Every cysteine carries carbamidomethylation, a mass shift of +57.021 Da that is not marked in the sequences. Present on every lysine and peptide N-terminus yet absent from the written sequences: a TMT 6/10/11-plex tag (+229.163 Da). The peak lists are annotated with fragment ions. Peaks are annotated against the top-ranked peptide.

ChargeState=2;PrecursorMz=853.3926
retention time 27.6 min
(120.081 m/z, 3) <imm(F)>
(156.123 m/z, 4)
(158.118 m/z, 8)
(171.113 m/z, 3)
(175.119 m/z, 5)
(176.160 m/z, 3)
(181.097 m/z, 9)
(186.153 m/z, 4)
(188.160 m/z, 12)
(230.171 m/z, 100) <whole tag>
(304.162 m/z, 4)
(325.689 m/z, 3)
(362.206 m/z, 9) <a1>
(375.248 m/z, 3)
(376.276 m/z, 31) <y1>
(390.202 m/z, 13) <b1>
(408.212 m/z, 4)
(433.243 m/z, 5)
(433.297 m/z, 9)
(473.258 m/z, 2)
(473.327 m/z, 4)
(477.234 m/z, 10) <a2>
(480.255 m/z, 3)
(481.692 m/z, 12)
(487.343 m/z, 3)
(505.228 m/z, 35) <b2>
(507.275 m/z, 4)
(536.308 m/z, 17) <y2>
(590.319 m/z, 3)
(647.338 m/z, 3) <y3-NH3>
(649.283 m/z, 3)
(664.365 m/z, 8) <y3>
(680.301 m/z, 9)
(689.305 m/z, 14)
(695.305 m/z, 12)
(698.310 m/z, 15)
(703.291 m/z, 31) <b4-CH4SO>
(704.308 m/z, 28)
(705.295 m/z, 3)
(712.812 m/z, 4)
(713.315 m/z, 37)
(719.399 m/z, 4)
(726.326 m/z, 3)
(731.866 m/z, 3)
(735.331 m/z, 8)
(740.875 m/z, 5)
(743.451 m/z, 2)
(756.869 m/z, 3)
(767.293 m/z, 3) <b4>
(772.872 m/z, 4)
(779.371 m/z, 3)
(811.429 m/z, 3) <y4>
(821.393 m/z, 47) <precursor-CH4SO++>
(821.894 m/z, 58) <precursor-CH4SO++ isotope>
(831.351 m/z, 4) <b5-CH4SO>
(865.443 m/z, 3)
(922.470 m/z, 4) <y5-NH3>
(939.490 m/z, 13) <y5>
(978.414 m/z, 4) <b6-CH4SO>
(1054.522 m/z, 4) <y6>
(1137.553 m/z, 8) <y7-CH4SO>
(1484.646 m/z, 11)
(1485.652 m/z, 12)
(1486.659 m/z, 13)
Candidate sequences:
* CDM[Oxidation]DQFQCK (prob. 0.99)
Mods: oxidation on M3 | Molecular formula: C64[13C]8H114N16[15N]2O23S3 | Precursor error: +1.8 ppm | Intensity explained: 57% | Bond coverage: 8 of 8 | Species: Mus musculus | Observed mass: 1704.771 Da | Residues the ladder does not order: none

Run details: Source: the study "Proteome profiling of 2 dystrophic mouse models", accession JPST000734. Origin (species): Mus musculus. Conditions of this sample: strain: C57BL/6 background; material: tibialis anterior muscle; health: mixed: healthy and Duchenne muscular dystrophy models; multiplexed genotypes: wild type, mdx, mdx52 (3 mice each); fraction: IEF fraction 23. Protease for the digest: trypsin. Fragmentation was carried out by HCD, with Q Exactive as the instrument.